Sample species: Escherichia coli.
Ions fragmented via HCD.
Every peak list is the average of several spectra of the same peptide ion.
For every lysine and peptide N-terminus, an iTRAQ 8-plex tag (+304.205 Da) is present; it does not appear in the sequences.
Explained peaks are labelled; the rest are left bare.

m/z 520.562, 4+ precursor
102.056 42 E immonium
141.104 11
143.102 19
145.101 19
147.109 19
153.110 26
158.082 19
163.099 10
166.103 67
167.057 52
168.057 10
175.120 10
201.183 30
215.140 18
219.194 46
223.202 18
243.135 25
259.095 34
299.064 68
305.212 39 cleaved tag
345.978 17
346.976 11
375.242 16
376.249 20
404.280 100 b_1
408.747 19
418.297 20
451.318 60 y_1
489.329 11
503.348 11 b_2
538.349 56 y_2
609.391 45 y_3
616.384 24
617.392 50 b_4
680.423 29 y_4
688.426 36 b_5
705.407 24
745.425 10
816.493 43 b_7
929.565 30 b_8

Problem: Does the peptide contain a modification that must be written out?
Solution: No, none.

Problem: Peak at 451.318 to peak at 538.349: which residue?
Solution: The step is 87.031; serine (S) has residue mass 87.032 and matches it.

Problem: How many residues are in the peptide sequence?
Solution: Residues: 16.

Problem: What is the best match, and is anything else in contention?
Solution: VVGGAAGLIEEVAASK - 99%

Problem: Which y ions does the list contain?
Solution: y1, y2, y3 and y4.